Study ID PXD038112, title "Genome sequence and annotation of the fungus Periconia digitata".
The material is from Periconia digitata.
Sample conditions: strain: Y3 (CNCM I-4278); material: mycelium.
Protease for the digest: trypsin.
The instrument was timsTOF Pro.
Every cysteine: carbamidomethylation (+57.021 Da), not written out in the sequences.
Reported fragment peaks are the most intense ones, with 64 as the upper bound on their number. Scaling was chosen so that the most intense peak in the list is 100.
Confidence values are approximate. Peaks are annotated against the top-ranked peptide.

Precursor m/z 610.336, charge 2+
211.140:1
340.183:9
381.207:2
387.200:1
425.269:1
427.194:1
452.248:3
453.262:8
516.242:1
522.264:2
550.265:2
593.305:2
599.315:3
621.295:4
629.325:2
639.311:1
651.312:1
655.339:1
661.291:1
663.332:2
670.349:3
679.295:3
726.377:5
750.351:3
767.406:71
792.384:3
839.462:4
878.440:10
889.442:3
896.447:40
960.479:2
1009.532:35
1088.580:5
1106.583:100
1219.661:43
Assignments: 381.21 [y3], 452.25 [y4], 599.32 [y5], 670.35 [y6], 767.41 [y7], 896.45 [y8], 1009.53 [y9], 1106.58 [y10], 211.14 [b2], 453.26 [b4], 839.46 [b8], 878.44 [y8-H2O], 1088.58 [y10-H2O], 1219.66 [precursor], 340.18 [int. PIE], 387.20 [int. PAFA], 550.27 [int. PAFAY], 655.34 [int. PIEPAF]
Proposed sequence: IPIEPAFAYAK
Estimated confidence: 0.99
Explained intensity: 90%
Cleavages seen: 8 of 10
Order not fixed by the main ion series: Y9-K11